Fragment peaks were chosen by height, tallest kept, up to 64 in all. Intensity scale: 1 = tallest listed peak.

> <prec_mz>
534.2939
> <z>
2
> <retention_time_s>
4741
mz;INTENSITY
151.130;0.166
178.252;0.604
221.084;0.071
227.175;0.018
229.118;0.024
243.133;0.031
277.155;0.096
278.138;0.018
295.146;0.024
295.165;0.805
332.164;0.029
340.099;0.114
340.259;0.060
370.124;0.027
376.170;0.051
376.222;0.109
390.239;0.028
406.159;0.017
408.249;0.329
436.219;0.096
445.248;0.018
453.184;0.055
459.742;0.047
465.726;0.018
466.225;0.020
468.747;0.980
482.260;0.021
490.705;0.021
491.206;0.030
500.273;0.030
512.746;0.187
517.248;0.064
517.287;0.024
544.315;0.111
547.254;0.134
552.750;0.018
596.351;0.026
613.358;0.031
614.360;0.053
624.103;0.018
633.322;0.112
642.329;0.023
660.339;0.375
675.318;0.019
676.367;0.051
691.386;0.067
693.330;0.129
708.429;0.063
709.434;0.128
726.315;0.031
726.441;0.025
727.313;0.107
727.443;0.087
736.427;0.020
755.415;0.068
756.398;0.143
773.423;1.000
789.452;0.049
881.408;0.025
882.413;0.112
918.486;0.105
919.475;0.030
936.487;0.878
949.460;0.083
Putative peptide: ALM[Oxidation]NTLLYL
Conf.: 0.60
Alternatives: M[Oxidation]KEAALIYL (confidence 0.35)
Another sequence also explains some of the peaks.
Fragment ions (first sequence): y2 +YL 295.17, y3 +L 408.25, y6 +NTL 736.43, b3 +ALM[Oxidation] 332.16, b5 +NT 547.25, b6 +L 660.34, b7 +L 773.42, b8 +Y 936.49, y2-H2O 277.16, y3-H2O 390.24, b6-H2O 642.33, b7-H2O 755.42, b7-NH3 756.40, LL internal 227.18

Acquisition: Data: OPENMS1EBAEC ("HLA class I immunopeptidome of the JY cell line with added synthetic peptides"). Taxonomy: Homo sapiens. Sample details: strain: JY cell line. No protease step here; the peptides were measured undigested. MS/MS fragmentation: CID.